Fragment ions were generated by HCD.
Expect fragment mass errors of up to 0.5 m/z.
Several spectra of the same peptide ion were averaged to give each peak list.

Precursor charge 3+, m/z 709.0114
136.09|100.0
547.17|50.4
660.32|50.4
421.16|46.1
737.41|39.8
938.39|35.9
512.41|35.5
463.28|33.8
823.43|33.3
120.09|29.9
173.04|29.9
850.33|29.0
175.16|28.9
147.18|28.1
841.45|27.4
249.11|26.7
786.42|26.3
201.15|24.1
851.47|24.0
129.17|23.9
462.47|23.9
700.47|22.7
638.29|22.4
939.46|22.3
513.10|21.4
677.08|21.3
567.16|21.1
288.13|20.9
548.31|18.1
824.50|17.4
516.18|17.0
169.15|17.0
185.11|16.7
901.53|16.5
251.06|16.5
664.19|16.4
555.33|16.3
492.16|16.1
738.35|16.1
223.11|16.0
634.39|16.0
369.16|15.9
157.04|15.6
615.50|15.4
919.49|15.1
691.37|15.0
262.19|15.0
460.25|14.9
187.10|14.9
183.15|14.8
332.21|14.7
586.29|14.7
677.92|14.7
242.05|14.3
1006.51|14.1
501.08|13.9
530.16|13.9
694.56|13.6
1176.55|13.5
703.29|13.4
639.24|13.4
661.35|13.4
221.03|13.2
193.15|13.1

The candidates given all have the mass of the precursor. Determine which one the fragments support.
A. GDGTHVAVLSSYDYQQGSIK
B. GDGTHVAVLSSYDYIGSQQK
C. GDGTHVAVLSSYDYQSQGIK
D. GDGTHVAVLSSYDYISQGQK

Selected: D, GDGTHVAVLSSYDYISQGQK.

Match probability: 0.99
Fragment assignments: 136.09 (imm(Y)); 147.18 (y1); 173.04 (b2); 332.21 (y3); 369.16 (b8++); 460.25 (y4); 512.41 (b11++); 530.16 (y5-NH3); 547.17 (y5); 548.31 (y5 M+1); 567.16 (b6); 638.29 (b7 or y11++); 660.32 (y6); 661.35 (y6 M+1); 703.29 (prec-H2O+++); 737.41 (b8); 738.35 (b8 M+1); 823.43 (y7); 824.50 (y7 M+1); 850.33 (b9); 919.49 (b10-H2O); 938.39 (y8); 939.46 (y8 M+1); 1006.51 (b11-H2O)